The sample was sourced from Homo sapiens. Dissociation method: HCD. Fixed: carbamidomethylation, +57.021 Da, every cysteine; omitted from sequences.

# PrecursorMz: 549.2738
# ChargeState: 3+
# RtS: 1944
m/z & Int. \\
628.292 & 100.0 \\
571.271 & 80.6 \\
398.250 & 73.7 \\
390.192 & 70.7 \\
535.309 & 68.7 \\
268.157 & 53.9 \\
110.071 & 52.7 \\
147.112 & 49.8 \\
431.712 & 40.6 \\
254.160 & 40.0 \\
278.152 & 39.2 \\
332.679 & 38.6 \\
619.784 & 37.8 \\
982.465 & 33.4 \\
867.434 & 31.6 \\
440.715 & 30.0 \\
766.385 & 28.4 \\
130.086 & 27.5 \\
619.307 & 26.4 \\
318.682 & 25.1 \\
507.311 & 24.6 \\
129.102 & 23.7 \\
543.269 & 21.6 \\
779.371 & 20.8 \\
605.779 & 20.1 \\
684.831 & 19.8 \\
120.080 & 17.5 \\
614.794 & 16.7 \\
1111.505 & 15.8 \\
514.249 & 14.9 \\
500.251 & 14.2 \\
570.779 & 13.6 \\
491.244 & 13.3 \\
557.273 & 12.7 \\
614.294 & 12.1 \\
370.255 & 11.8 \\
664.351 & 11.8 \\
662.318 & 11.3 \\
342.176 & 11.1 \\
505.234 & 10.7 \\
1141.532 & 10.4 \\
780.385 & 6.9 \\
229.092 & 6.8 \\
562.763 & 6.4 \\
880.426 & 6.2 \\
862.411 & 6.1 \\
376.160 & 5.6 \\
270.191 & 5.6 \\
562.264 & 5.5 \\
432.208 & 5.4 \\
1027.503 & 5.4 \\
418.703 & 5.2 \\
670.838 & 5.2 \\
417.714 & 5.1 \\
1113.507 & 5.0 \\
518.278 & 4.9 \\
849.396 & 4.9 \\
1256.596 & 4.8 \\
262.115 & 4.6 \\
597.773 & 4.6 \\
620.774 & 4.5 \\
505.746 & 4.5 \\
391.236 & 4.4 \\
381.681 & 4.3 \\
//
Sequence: RLQHEDTFNNLMK
How sure: very high
Mods: none
Elemental formula: C70H112N22O22S
Calculated monoisotopic mass: 1644.8042 Da
Mass error: -2.8 ppm
Intensity explained: 81%
Bond coverage: 11 of 12
Taxon: Homo sapiens
Measured neutral mass: 1644.800 Da
Annotated peaks: 628.292 (b10 2+), 571.271 (b9 2+), 398.250 (b3), 390.192 (b6 2+), 535.309 (b4), 268.157 (b4 2+), 110.071 (imm. H), 147.112 (y1), 431.712 (b7-H2O 2+), 278.152 (y2), 332.679 (b5 2+), 619.784 (b10-NH3 2+), 982.465 (y8), 867.434 (y7), 440.715 (b7 2+), 766.385 (y6), 130.086 (y1-NH3), 507.311 (a4), 129.102 (y1-H2O), 543.269 (precursor-H2O 3+), 779.371 (b6), 684.831 (b11 2+), 120.080 (imm. F), 1111.505 (y9), 514.249 (b8 2+), 370.255 (a3), 664.351 (b5), 342.176 (internal-NNL), 1141.532 (b9), 229.092 (internal-NN), 562.763 (b9-NH3 2+), 880.426 (b7), 862.411 (b7-H2O), 376.160 (internal-FNN), 270.191 (b2), 562.264 (b9-H2O 2+), 1027.503 (b8), 518.278 (b4-NH3), 262.115 (internal-FN), 391.236 (y3), 381.681 (b6-NH3 2+)